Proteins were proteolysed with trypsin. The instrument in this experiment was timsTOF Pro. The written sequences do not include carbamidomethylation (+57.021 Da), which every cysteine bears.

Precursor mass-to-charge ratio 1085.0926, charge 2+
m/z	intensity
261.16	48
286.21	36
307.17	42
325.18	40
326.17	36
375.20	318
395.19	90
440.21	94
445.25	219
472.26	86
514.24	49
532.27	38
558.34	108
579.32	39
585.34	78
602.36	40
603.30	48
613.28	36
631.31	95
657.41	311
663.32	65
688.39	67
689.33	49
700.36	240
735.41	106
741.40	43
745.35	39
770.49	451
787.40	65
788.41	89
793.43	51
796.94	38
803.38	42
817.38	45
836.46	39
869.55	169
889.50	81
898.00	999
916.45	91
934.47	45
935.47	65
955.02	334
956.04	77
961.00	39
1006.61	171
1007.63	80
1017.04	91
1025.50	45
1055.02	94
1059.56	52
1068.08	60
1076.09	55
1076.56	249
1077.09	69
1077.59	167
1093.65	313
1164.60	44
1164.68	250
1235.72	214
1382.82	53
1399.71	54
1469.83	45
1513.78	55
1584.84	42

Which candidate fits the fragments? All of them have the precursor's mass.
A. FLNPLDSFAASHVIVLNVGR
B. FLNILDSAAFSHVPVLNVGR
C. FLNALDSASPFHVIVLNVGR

Select A (FLNPLDSFAASHVIVLNVGR).

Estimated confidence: 0.99
Peak identities:
b2+	261.16
int LNP	325.18
int PLD	326.17
b3+	375.20
int NPLD	440.21
y4+	445.25
b4+	472.26
y5+	558.34
b5+	585.34
int PLDSFA	631.31
y6+	657.41
b6+	700.36
y14++	735.41
y7+	770.49
b7+	787.40
y8+	869.55
y17-NH3++	889.50
y17++	898.00
b8-H2O+	916.45
b8+	934.47
y18++	955.02
y9+	1006.61
prec-H2O++	1076.09
y10+	1093.65
y11+	1164.68
y12+	1235.72
b13+	1399.71
y14+	1469.83
y15+	1584.84